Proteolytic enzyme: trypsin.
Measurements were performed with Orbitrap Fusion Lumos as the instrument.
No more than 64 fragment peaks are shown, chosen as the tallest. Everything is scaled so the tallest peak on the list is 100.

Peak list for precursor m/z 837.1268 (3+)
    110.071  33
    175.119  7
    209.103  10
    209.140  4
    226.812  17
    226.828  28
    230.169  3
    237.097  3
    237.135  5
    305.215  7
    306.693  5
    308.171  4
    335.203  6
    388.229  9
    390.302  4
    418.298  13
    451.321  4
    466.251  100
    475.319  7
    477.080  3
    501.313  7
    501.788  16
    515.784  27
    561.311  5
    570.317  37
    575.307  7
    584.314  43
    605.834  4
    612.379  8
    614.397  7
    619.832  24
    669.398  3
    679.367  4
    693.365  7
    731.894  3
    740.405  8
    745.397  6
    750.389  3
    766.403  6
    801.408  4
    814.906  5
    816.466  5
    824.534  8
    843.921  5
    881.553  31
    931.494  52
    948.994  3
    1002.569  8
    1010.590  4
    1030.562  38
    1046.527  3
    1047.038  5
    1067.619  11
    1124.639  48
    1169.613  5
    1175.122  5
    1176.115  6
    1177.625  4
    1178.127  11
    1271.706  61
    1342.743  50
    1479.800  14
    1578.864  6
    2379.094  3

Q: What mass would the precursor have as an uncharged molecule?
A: Computed: 2508.359 Da. Method: (m/z − 1.00728) × 3.

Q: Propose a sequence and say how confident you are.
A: [TMTpro]-IGHGFDVHAFGGEGPIIIGGVR [secure]

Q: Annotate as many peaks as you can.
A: 110.071: immonium H, 175.119: y1, 209.103: int HA, 209.140: int VH-CO, 237.135: int VH, 305.215: cleaved tag, 306.693: b3²⁺, 308.171: int VHA, 335.203: b4²⁺, 388.229: y4, 390.302: a1, 418.298: b1, 466.251: b6²⁺, 475.319: b2, 501.313: y5, 515.784: b7²⁺, 575.307: b8-H2O²⁺, 584.314: b8²⁺, 612.379: b3, 614.397: y6, 619.832: b9²⁺, 669.398: b4, 693.365: b10²⁺, 731.894: y15-NH3²⁺, 740.405: y15²⁺, 750.389: b12²⁺, 814.906: b13²⁺, 816.466: b5, 824.534: y8, 881.553: y9, 931.494: b6, 1002.569: a7, 1010.590: y10, 1030.562: b7, 1067.619: y11, 1124.639: y12, 1271.706: y13, 1342.743: y14, 1479.800: y15, 1578.864: y16

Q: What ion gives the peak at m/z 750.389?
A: m/z: 750.389 | Ion: b12²⁺ | Description: the first 12 residues (IGHGFDVHAFGG), charge 2+

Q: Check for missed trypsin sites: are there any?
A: None were missed.

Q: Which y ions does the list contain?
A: y1, y4, y5, y6, y8, y9, y10, y11, y12, y13, y14, y15 and y16.

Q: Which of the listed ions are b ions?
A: b1, b2, b3, b4, b5, b6, b7, b8, b9, b10, b12 and b13.